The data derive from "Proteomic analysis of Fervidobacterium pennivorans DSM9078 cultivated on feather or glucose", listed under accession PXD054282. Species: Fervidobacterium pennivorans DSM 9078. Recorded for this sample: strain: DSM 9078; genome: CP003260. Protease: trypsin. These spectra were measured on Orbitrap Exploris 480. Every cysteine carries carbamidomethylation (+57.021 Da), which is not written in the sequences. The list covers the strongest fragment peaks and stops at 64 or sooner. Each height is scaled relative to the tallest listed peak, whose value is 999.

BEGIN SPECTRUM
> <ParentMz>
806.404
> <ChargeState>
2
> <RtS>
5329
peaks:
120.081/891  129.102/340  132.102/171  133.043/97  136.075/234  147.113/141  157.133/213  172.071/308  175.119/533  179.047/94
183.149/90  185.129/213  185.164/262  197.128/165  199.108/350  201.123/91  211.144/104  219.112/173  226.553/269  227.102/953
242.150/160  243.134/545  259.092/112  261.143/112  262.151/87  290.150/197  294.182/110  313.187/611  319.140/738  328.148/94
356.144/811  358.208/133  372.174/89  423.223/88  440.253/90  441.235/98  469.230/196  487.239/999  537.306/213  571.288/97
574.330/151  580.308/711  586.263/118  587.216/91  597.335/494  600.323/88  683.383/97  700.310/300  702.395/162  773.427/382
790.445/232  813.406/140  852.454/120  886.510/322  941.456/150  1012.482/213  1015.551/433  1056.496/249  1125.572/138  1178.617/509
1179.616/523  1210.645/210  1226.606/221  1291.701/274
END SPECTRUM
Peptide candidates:
1. AIQIGGPSGACLPEEL	90%
Elemental formula: C69H114N18O24S
Monoisotopic mass: 1610.7974 Da
Bonds covered: 7 of 15
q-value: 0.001
Source protein: NADH:ubiquinone oxidoreductase, NADH-binding (51 kD) subunit (Ferpe_0861, H9UBT2)
Position in protein: 430-445
Observed mass: 1610.793 Da
Cleavage: one end was not made by the enzyme
Order not fixed by the main ion series: A1-I2, I4-A10, P13-E14
Peaks accounted for:
- 132.102: y1
- 133.043: immonium C(cam)
- 157.133: a2
- 185.129: b2
- 243.134: y2-H2O
- 261.143: y2
- 313.187: b3
- 356.144: PEE internal
- 372.174: y3-H2O
- 469.230: y4-H2O
- 487.239: y4
- 586.263: PSGACL internal
- 600.323: y5
- 852.454: b10
- 1012.482: b11
- 1125.572: b12